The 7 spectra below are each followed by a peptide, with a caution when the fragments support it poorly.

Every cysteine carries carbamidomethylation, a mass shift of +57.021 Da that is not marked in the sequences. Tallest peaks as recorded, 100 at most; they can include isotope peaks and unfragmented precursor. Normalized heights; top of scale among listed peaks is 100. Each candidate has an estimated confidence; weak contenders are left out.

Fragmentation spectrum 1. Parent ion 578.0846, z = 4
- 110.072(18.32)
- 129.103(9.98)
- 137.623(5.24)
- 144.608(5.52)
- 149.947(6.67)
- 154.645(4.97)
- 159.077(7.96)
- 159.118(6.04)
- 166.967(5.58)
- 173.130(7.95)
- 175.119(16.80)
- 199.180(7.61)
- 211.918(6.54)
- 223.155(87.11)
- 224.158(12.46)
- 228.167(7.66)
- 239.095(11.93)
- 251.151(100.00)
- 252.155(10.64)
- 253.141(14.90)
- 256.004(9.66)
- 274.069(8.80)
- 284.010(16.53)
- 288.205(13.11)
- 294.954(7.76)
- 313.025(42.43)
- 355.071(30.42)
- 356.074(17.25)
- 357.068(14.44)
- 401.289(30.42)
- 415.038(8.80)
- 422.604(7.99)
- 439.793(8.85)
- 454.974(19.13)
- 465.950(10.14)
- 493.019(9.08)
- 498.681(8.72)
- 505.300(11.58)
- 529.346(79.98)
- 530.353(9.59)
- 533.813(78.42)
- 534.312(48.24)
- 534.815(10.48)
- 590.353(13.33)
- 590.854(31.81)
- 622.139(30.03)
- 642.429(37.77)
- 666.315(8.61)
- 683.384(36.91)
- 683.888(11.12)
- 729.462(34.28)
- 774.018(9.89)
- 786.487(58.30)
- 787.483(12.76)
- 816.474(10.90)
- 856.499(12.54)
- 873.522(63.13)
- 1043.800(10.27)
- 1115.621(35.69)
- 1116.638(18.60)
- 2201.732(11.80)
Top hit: HIPVAGHALLGLADASGSIQLLR (prob. 99%)
Marked peaks: y1 +R = 175.12, y2 +L = 288.21, y2 2+ = 144.61, y3 +L = 401.29, y4 +Q = 529.35, y5 +I = 642.43, y6 +S = 729.46, y7 +G = 786.49, y8 +S = 873.52, b2 +HI = 251.15, b10 2+ = 505.30, b11 2+ +G = 533.81, b12 2+ +L = 590.35, b14 2+ +AD = 683.38, y8-NH3 = 856.50, a2 = 223.16, int AS = 159.08, imm H = 110.07, a2 isotope = 224.16, b2 isotope = 252.16, y4 isotope = 530.35, b11 2+ isotope = 534.31, b11 2+ 2nd isotope = 534.82, b14 2+ isotope = 683.89, y7 isotope = 787.48

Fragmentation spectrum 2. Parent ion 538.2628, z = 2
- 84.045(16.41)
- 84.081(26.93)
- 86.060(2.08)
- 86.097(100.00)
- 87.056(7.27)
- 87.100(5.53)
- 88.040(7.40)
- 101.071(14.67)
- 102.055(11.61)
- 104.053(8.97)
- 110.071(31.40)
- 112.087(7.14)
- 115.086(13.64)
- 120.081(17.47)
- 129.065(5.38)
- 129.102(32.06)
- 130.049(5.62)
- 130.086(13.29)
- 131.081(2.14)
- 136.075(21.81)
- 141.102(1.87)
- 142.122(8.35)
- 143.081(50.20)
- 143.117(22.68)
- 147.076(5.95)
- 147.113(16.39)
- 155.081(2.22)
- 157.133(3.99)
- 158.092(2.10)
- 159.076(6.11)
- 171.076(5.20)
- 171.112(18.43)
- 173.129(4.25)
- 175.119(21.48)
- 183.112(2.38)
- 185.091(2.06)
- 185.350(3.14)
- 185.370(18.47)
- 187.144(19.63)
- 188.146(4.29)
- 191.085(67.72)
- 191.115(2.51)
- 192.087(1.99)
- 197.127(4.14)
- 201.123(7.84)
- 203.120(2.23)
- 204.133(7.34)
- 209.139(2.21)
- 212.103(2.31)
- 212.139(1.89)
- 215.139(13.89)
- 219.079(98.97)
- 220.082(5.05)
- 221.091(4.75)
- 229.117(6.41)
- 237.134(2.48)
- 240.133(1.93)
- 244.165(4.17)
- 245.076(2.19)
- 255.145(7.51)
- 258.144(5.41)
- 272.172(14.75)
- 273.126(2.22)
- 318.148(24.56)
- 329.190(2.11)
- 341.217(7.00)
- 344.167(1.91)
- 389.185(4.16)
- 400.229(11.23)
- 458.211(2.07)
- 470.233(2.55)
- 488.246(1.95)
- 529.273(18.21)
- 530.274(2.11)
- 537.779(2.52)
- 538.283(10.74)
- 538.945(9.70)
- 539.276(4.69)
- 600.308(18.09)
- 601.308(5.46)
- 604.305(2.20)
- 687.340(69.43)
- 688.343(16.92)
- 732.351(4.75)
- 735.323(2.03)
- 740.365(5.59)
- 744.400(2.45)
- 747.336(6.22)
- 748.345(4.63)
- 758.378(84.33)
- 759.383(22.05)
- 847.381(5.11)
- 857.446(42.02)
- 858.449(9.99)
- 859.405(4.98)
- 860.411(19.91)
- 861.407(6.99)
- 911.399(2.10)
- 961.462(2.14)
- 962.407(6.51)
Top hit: SMVASAEQPR (prob. 99%)
Marked peaks: y1 +R = 175.12, y2 +P = 272.17, y3 +Q = 400.23, y4 +E = 529.27, y5 +A = 600.31, y6 +S = 687.34, y7 +A = 758.38, y8 +V = 857.45, b2 +SM = 219.08, b3 +V = 318.15, b4 +A = 389.19, y1-NH3 = 158.09, y2-NH3 = 255.15, y7-H2O = 740.37, b5-H2O = 458.21, a2 = 191.09, int AS-CO = 131.08, int VA-CO = 143.12, int AS = 159.08, int VA = 171.11, int VAS-H2O = 240.13, int VAS = 258.14, imm E-H2O = 84.05, imm Q = 101.07, imm E = 102.06, imm M = 104.05, imm R-NH3 = 112.09, a2 isotope = 192.09, b2 isotope = 220.08, y4 isotope = 530.27, y5 isotope = 601.31, y6 isotope = 688.34, y7 isotope = 759.38, y8 isotope = 858.45

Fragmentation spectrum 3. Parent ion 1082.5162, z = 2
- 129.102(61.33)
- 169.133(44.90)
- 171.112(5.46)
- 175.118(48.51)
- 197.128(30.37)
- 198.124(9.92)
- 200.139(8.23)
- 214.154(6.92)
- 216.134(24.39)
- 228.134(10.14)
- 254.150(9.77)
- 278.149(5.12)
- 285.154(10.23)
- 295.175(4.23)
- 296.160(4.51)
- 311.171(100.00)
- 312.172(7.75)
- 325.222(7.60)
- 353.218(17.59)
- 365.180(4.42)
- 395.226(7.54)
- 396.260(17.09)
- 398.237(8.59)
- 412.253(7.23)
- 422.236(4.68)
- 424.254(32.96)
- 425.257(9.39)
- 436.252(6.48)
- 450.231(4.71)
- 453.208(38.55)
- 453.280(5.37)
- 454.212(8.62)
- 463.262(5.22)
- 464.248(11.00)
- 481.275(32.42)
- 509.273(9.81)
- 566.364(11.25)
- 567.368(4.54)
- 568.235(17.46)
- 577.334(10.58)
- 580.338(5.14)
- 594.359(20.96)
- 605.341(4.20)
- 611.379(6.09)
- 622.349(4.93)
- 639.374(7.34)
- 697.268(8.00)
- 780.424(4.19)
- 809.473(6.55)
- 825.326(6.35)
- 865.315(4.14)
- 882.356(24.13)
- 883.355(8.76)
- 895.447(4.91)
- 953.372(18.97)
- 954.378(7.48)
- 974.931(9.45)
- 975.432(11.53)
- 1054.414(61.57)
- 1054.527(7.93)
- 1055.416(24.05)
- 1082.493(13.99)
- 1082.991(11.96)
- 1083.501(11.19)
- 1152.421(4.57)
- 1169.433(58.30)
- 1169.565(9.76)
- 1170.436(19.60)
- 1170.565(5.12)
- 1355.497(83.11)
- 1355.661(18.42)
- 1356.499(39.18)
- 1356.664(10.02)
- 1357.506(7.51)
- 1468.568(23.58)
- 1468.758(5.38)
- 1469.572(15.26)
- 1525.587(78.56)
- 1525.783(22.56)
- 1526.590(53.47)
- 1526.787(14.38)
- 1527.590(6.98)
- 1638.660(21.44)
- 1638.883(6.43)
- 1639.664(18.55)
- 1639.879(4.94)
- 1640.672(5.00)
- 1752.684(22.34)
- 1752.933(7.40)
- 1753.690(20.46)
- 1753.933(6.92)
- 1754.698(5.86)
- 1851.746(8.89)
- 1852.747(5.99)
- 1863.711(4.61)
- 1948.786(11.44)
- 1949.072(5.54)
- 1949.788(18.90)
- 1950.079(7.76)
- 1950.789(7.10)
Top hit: SKPVNLGLWDTAGQEDYDR (prob. 99%)
Marked peaks: y1 +R = 175.12, y3 +YD = 453.21, y4 +D = 568.24, y5 +E = 697.27, y6 +Q = 825.33, y7 +G = 882.36, b2 +SK = 216.13, b4 +PV = 412.25, b6 +NL = 639.37, b8 +GL = 809.47, y7-NH3 = 865.32, y10-NH3 = 1152.42, b2-H2O = 198.12, b3-H2O = 295.18, b3-NH3 = 296.16, b4-NH3 = 395.23, b5-NH3 = 509.27, b6-NH3 = 622.35, y3 isotope = 454.21, y7 isotope = 883.36

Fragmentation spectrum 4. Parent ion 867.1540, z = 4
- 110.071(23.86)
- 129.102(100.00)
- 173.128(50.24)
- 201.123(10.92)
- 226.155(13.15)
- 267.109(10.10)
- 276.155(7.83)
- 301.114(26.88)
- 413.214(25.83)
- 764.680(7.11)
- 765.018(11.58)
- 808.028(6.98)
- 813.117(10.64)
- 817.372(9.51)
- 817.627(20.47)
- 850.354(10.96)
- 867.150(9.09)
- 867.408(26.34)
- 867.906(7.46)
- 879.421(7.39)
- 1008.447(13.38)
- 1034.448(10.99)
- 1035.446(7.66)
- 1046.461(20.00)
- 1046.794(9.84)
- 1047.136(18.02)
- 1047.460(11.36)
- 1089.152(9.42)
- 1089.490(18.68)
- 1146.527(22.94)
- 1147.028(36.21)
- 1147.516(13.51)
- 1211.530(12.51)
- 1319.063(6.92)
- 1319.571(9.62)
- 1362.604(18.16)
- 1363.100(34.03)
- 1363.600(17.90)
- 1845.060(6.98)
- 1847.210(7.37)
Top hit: SLKN[Deamidated]GQISSEEPKQEEEREQGSDEISHHEK (prob. 45%); else SLKNGQISSEEPKQ[Deamidated]EEEREQGSDEISHHEK (prob. 20%); else SLKNGQISSEEPKQEEEREQ[Deamidated]GSDEISHHEK (prob. 20%)
Too few site-determining ions to place the modification firmly.
Marked peaks (best match): y2 +EK = 276.16, y3 +H = 413.21, y7 = 879.42, y19 2+ = 1146.53, y19 3+ = 764.68, y22 2+ +SEE = 1319.06, y23 2+ +S = 1362.60, y27 3+ = 1046.46, y28 3+ +K = 1089.15, b2 +SL = 201.12, y1-H2O = 129.10, a2 = 173.13, prec 4+ = 867.15, int N[Deamidated]GQ = 301.11, imm H = 110.07, y19 3+ isotope = 765.02, prec 4+ isotope = 867.41, y27 3+ isotope = 1046.79, y27 3+ 2nd isotope = 1047.14, y28 3+ isotope = 1089.49, y19 2+ isotope = 1147.03, y22 2+ isotope = 1319.57, y23 2+ isotope = 1363.10, y23 2+ 2nd isotope = 1363.60

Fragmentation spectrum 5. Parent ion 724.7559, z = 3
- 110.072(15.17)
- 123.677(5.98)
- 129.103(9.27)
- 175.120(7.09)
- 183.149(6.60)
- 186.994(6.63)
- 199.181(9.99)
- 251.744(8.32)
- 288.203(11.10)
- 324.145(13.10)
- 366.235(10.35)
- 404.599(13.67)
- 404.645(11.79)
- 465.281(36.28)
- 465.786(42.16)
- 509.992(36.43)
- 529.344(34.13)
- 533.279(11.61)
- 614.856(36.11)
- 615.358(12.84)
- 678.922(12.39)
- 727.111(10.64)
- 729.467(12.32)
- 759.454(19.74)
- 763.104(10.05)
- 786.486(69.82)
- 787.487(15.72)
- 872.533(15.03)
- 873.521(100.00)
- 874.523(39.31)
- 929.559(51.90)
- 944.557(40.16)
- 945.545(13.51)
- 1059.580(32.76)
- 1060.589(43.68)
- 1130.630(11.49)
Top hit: IPVAGHALLGLADASGSIQLLR (prob. 99%)
Marked peaks: y1 +R = 175.12, y2 +L = 288.20, y4 +QL = 529.34, y6 +SI = 729.47, y7 +G = 786.49, y8 +S = 873.52, y9 +A = 944.56, y10 +D = 1059.58, y11 +A = 1130.63, b8 = 759.45, b9 +L = 872.53, b10 +G = 929.56, b10 2+ = 465.28, b13 2+ +LAD = 614.86, a2 = 183.15, imm H = 110.07, b10 2+ isotope = 465.79, b13 2+ isotope = 615.36, y7 isotope = 787.49, y8 isotope = 874.52

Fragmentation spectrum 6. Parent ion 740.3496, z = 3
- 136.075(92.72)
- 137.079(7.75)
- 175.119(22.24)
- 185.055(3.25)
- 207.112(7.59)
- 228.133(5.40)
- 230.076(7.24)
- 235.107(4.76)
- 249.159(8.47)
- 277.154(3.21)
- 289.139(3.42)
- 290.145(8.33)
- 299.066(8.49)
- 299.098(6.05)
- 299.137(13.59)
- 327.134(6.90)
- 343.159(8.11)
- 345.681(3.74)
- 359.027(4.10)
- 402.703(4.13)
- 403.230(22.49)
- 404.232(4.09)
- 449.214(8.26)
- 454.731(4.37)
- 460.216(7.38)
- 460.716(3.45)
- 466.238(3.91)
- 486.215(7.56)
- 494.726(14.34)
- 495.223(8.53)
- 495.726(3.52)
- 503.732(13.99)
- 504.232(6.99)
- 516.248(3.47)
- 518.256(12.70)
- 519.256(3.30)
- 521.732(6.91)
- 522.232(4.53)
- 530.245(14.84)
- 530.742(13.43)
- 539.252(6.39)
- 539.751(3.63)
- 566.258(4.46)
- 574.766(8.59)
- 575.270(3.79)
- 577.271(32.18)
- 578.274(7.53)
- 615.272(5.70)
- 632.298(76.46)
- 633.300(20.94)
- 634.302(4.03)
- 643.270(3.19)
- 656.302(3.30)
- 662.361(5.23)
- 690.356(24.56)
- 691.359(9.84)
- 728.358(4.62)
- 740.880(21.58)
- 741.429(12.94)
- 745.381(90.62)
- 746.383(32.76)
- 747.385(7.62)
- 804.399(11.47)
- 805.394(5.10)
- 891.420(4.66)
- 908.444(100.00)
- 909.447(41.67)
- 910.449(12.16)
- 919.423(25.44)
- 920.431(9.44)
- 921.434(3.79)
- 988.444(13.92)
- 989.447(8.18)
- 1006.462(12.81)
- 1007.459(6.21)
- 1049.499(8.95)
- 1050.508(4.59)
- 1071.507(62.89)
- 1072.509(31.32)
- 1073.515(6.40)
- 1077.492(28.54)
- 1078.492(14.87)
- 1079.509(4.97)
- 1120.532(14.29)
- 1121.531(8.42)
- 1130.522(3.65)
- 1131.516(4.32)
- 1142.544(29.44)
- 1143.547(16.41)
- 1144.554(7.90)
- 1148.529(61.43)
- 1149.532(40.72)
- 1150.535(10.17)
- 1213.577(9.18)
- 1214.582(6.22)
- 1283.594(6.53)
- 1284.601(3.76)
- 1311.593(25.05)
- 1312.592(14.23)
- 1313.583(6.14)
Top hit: REYQLNDSAAYYLNDLDR (prob. 99%)
Marked peaks: y1 +R = 175.12, y2 +D = 290.15, y3 +L = 403.23, y4 +D = 518.26, y5 +N = 632.30, y6 +L = 745.38, y7 +Y = 908.44, y8 +Y = 1071.51, y9 +A = 1142.54, y10 +A = 1213.58, b3 +REY = 449.21, b4 +Q = 577.27, b4 2+ = 289.14, b5 +L = 690.36, b5 2+ = 345.68, b6 +N = 804.40, b6 2+ = 402.70, b7 +D = 919.42, b7 2+ = 460.22, b8 +S = 1006.46, b8 2+ = 503.73, b9 +A = 1077.49, b9 2+ = 539.25, b10 +A = 1148.53, b10 2+ = 574.77, b11 +Y = 1311.59, b11 2+ = 656.30, y5-NH3 = 615.27, y6-NH3 = 728.36, y7-NH3 = 891.42, y11-NH3 = 1283.59, b8-H2O = 988.44, b8-H2O 2+ = 494.73, b9-H2O 2+ = 530.25, b10-H2O = 1130.52, b10-NH3 2+ = 566.26, a5 = 662.36, a9 = 1049.50, a10 = 1120.53, int AY-CO = 207.11, int LN = 228.13, int ND = 230.08, int AY = 235.11, int YL-CO = 249.16, int YL = 277.15, int YY-CO = 299.14, int YY = 327.13, int LND = 343.16, int YQLN = 519.26, imm Y = 136.08, imm Y isotope = 137.08, y3 isotope = 404.23, b7 2+ isotope = 460.72, b8-H2O 2+ isotope = 495.22, b8-H2O 2+ 2nd isotope = 495.73, b8 2+ isotope = 504.23, b9-H2O 2+ isotope = 530.74, b9 2+ isotope = 539.75, b10 2+ isotope = 575.27, b4 isotope = 578.27, y5 isotope = 633.30, y5 2nd isotope = 634.30, b5 isotope = 691.36, y6 isotope = 746.38, y6 2nd isotope = 747.39, y7 isotope = 909.45, y7 2nd isotope = 910.45, b7 isotope = 920.43, b7 2nd isotope = 921.43, b8-H2O isotope = 989.45, b8 isotope = 1007.46, a9 isotope = 1050.51, y8 isotope = 1072.51, y8 2nd isotope = 1073.52, b9 isotope = 1078.49, a10 isotope = 1121.53, b10-H2O isotope = 1131.52, y9 isotope = 1143.55, y9 2nd isotope = 1144.55, b10 isotope = 1149.53, b10 2nd isotope = 1150.54, y10 isotope = 1214.58, y11-NH3 isotope = 1284.60, b11 isotope = 1312.59

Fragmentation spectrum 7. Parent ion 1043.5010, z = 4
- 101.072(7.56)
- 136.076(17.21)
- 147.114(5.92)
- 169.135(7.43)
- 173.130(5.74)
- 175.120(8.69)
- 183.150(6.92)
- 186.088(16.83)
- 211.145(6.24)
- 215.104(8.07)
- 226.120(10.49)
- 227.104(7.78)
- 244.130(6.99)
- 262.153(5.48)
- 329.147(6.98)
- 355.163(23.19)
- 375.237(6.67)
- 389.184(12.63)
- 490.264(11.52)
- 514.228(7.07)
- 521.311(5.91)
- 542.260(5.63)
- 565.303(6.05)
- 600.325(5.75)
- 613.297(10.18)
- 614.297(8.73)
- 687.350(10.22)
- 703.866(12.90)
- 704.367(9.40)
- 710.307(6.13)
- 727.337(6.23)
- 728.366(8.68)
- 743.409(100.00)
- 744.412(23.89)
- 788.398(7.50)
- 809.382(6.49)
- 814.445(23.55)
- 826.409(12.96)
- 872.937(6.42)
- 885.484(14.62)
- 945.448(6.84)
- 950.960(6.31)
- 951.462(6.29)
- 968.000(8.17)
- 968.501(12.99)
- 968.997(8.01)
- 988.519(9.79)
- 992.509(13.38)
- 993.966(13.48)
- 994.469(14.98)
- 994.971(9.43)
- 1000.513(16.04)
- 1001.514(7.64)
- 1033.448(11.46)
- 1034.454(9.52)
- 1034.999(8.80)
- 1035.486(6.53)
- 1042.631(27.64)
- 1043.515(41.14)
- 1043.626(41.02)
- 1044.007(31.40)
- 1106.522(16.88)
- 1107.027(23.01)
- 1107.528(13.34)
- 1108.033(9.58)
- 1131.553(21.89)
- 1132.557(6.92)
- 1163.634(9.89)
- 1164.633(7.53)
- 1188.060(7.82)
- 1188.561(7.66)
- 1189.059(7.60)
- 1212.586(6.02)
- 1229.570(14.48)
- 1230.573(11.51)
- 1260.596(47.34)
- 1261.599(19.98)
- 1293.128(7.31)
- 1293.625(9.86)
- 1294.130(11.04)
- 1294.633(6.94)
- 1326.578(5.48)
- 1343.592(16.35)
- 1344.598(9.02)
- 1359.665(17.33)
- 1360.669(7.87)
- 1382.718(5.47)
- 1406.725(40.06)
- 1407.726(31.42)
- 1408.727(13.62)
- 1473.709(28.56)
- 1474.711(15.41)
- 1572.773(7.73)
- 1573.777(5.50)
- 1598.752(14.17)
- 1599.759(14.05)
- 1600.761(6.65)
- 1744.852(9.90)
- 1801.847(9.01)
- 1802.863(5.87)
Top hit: ELAYLKKNHEEEM[Oxidation]NALRGQVGGDVNVEMDAAPGVDLSR (prob. 90%)
Marked peaks: y1 +R = 175.12, y2 +S = 262.15, y3 +L = 375.24, y4 +D = 490.26, y7 +PGV = 743.41, y8 +A = 814.45, y9 +A = 885.48, y10 +D = 1000.51, y11 +M = 1131.55, y12 +E = 1260.60, y13 +V = 1359.67, y14 +N = 1473.71, y15 +V = 1572.77, y18 +GGD = 1801.85, y19 2+ +V = 950.96, prec 4+ = 1043.52, int APG = 226.12, int DVN = 329.15, int DAAP = 355.16, imm Q = 101.07, imm Y = 136.08, y7 isotope = 744.41, y19 2+ isotope = 951.46, y10 isotope = 1001.51, y11 isotope = 1132.56, y12 isotope = 1261.60, y13 isotope = 1360.67, y14 isotope = 1474.71, y15 isotope = 1573.78, y18 isotope = 1802.86

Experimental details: The specimen is from Homo sapiens. Method used for fragmentation: HCD.